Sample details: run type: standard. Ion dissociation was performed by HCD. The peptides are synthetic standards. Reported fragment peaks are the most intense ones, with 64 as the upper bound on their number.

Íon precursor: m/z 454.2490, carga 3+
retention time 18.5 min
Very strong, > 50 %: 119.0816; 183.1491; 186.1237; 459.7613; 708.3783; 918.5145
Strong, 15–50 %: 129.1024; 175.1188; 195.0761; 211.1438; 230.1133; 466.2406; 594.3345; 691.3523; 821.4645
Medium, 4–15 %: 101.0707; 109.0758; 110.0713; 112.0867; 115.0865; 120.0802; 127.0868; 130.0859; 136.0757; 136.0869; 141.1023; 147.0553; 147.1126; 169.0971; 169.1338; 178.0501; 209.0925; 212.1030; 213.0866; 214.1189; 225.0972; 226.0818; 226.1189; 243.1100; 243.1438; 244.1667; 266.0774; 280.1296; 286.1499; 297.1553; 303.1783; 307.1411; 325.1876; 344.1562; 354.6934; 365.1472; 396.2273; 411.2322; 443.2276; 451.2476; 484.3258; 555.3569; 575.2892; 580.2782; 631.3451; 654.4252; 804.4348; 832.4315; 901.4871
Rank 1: TQNVPINKYQR
Posterior probability: 99%
PTMs: none | Formula: C59H97N19O18 | Calculated mass: 1359.7259 Da | Precursor mass error: -0.5 ppm | Intensity explained: 68% | Precursor neutral mass: 1359.725 Da | Order not shown by the fragments: T1-Q2
Identified fragments: y7 = 918.5145, y5 = 708.3783, int. NV-CO = 186.1237, int. PI-CO = 183.1491, y7++ = 459.7613, y3 = 466.2406, y6 = 821.4645, y1 = 175.1188, b2 = 230.1133, y4 = 594.3345, int. PI = 211.1438, y5-NH3 = 691.3523, y2 = 303.1783, imm Y = 136.0757, y7-NH3 = 901.4871, int. PIN = 325.1876, y7-NH3++ = 451.2476, int. NK = 243.1438, b3 = 344.1562, int. QN = 243.1100, y6++ = 411.2322, y5++ = 354.6934, b2-H2O = 212.1030, y6-NH3 = 804.4348, b4 = 443.2276, y2-NH3 = 286.1499, b2-NH3 = 213.0866, int. NV = 214.1189, imm R-NH3 = 112.0867, imm Q = 101.0707